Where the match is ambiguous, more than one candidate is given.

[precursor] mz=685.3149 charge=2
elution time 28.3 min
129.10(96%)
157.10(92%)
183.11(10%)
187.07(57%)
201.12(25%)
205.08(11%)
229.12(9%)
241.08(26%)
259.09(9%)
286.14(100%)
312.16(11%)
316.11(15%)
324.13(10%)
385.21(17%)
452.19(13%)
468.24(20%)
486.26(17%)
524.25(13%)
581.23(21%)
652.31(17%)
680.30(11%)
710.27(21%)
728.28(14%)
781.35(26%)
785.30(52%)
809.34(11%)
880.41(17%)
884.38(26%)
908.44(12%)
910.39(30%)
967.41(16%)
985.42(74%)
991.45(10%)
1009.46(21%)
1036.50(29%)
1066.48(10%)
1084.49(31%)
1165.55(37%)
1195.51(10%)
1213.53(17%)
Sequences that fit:
1) GVEVTVGHEQEEG (confidence 99%)
Formula: C56H88N16O24; Precursor mass error: -0.4 ppm; Bonds covered: 9 of 12; Order not shown by the fragments: G1-V2, H8-E9, E12-G13
What each peak is: b3 286.14, a2 129.10, b2 157.10, y9 985.42, y2-H2O 187.07, y7 785.30, b11 1165.55, y10 1084.49, b10 1036.50, EE-H2O internal 241.08, y8 884.38, VT internal 201.12, y6-H2O 710.27, b5-H2O 468.24, y11 1213.53, b4 385.21, b5 486.26, y9-H2O 967.41, y3-H2O 316.11, y6 728.28, GHEQ internal 452.19, b9 908.44, y2 205.08, y11-H2O 1195.51, VT-H2O internal 183.11, y10-H2O 1066.48, GHE internal 324.13, VE internal 229.12, EE internal 259.09

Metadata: Material from Homo sapiens was analysed. Fragmentation was carried out by HCD.